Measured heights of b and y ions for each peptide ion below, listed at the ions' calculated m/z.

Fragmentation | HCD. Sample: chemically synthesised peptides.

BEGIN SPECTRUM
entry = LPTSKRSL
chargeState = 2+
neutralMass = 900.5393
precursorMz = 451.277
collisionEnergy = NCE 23
        No. mass/charge  norm. int.  annotation
          1     211.144          60          b2
          2     219.134           3          y2
          3     312.192          17          b3
          4     342.214           9        b6²⁺
          5     346.208          90        y6²⁺
          6     375.235          12          y3
          7     385.730          67        b7²⁺
          8     394.735         999        y7²⁺
          9     399.224           5          b4
         10     503.330          20          y4
         11     527.319           4          b5
         12     590.362          57          y5
         13     683.420           3          b6
         14     691.410         182          y6
         15     770.452           3          b7
         16     788.462          77          y7
END SPECTRUM

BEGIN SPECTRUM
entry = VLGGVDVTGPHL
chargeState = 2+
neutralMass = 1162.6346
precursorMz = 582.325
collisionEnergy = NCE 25
        No. mass/charge  norm. int.  annotation
          1     132.102           3          y1
          2     213.160         362          b2
          3     269.161           6          y2
          4     270.181          45          b3
          5     327.203          61          b4
          6     366.214          18          y3
          7     419.227           3        y8²⁺
          8     423.235          70          y4
          9     426.271          52          b5
         10     447.738           3        y9²⁺
         11     476.248          29       y10²⁺
         12     516.777           9       b11²⁺
         13     524.283         102          y5
         14     532.790         181       y11²⁺
         15     541.298          26          b6
         16     623.351          48          y6
         17     640.366          18          b7
         18     738.378         226          y7
         19     741.414          10          b8
         20     798.436           3          b9
         21     837.446          51          y8
         22     894.468          79          y9
         23     951.489         999         y10
         24    1064.573          53         y11
END SPECTRUM

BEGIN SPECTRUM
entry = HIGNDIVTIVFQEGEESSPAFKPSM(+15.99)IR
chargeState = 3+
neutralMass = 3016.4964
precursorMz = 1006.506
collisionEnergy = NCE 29
        No. mass/charge  norm. int.  annotation
          1     175.119         127          y1
          2     251.150         737          b2
          3     308.172          40          b3
          4     375.201          48        b7²⁺
          5     422.215          77          b4
          6     425.725          49        b8²⁺
          7     482.267         113        b9²⁺
          8     531.792         528        y9²⁺
          9     531.801         528       b10²⁺
         10     537.242         191          b5
         11     575.308         111       y10²⁺
         12     618.824         110       y11²⁺
         13     619.323         746          y5
         14     650.326         164          b6
         15     683.345         123       y12²⁺
         16     733.886          42       b13²⁺
         17     747.418         187          y6
         18     749.394         333          b7
         19     776.377         136       y14²⁺
         20     840.898          79       y15²⁺
         21     850.442         159          b8
         22     894.487         122          y7
         23     904.928          55       y16²⁺
         24     963.526         416          b9
         25     965.524          76          y8
         26     978.462         266       y17²⁺
         27     978.471         266       b18²⁺
         28    1027.996         146       y18²⁺
         29    1062.576         999          y9
         30    1062.594         999         b10
         31    1084.538          60       y19²⁺
         32    1135.062         161       y20²⁺
         33    1136.050         105       b21²⁺
         34    1149.609         140         y10
         35    1184.596         175       y21²⁺
         36    1209.663         189         b11
         37    1236.641         197         y11
         38    1241.138         117       y22²⁺
         39    1337.721          91         b12
         40    1355.673          63       y24²⁺
         41    1365.658         131       b25²⁺
         42    1365.683         131         y12
         43    1384.184         612       y25²⁺
         44    1440.726         108       y26²⁺
         45    1466.764         119         b13
         46    1551.747          79         y14
         47    1680.790          63         y15
END SPECTRUM

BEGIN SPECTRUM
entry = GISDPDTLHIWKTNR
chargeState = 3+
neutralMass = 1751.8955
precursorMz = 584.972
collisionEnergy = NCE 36
        No. mass/charge  norm. int.  annotation
          1     171.113         282          b2
          2     175.119         158          y1
          3     258.145          83          b3
          4     289.162          45          y2
          5     390.210         159          y3
          6     477.767         285        y7²⁺
          7     518.305         229          y4
          8     534.309          36        y8²⁺
          9     584.833         263        y9²⁺
         10     642.346         135       y10²⁺
         11     690.873         999       y11²⁺
         12     704.384         898          y5
         13     748.386          37       y12²⁺
         14     791.902         155       y13²⁺
         15     817.468         599          y6
         16     954.527         650          y7
         17    1067.611         119          y8
         18    1168.659          88          y9
         19    1380.738          26         y11
END SPECTRUM

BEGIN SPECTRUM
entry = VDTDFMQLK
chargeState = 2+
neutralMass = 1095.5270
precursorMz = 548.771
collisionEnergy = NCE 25
        No. mass/charge  norm. int.  annotation
          1     147.113          65          y1
          2     215.103         534          b2
          3     260.197          67          y2
          4     316.150          72          b3
          5     333.686           5        y5²⁺
          6     388.255          60          y3
          7     431.177          61          b4
          8     441.723         106        y7²⁺
          9     499.237           8        y8²⁺
         10     519.296         159          y4
         11     578.246          19          b5
         12     666.364         283          y5
         13     709.286           8          b6
         14     781.391         275          y6
         15     837.345          16          b7
         16     882.439         999          y7
         17     950.429          18          b8
         18     997.466         545          y8
END SPECTRUM

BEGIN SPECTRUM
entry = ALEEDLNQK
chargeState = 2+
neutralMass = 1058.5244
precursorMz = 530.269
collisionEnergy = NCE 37
        No. mass/charge  norm. int.  annotation
          1     147.113         245          y1
          2     185.128         999          b2
          3     275.171         174          y2
          4     314.171          77          b3
          5     389.214         480          y3
          6     502.298         320          y4
          7     617.325         389          y5
          8     746.368         525          y6
          9     875.411         819          y7
END SPECTRUM

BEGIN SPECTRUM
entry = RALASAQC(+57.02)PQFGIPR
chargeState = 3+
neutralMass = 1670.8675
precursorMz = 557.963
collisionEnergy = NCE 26
        No. mass/charge  norm. int.  annotation
          1     175.119         135          y1
          2     272.172         302          y2
          3     285.672          80        b6²⁺
          4     341.230          33          b3
          5     349.701         243        b7²⁺
          6     385.256          55          y3
          7     407.732         700        y7²⁺
          8     412.267          60          b4
          9     429.716         298        b8²⁺
         10     442.277         308          y4
         11     487.747         251        y8²⁺
         12     499.299         252          b5
         13     542.272         117       b10²⁺
         14     551.777          36        y9²⁺
         15     570.336         265          b6
         16     589.346         351          y5
         17     615.806          75       b11²⁺
         18     644.317         119       b12²⁺
         19     698.394         566          b7
         20     717.404         120          y6
         21     722.872          49       y13²⁺
         22     814.457         999          y7
         23     858.425         419          b8
         24     974.488         117          y8
END SPECTRUM

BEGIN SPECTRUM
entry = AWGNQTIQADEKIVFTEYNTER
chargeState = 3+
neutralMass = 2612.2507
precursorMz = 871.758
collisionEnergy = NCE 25
        No. mass/charge  norm. int.  annotation
          1     175.119         124          y1
          2     258.124         204          b2
          3     682.315          73          y5
          4     700.364          74       y11²⁺
          5     764.886         122       y12²⁺
          6     771.378          89          b7
          7     811.358          85          y6
          8     822.399         112       y13²⁺
          9     857.918         165       y14²⁺
         10     912.406         222          y7
         11     921.947         229       y15²⁺
         12     978.489         228       y16²⁺
         13    1029.013         331       y17²⁺
         14    1059.474         411          y8
         15    1093.042         103       y18²⁺
         16    1150.064         136       y19²⁺
         17    1158.543         226          y9
         18    1178.574         999       y20²⁺
         19    1271.614         135       y21²⁺
         20    1271.627         135         y10
         21    1399.722          74         y11
END SPECTRUM

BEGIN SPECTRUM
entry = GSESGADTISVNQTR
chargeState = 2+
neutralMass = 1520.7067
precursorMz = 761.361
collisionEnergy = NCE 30
        No. mass/charge  norm. int.  annotation
          1     145.061          93          b2
          2     175.119          80          y1
          3     274.103          58          b3
          4     276.167          83          y2
          5     361.135          63          b4
          6     404.225          52          y3
          7     418.157          37          b5
          8     489.194          41          b6
          9     518.268         353          y4
         10     604.221          32          b7
         11     617.337         165          y5
         12     689.334          16       y13²⁺
         13     704.369         999          y6
         14     705.269          45          b8
         15     817.453         359          y7
         16     918.500         344          y8
         17    1033.527         460          y9
         18    1104.564         208         y10
         19    1161.586         297         y11
         20    1248.618         215         y12
END SPECTRUM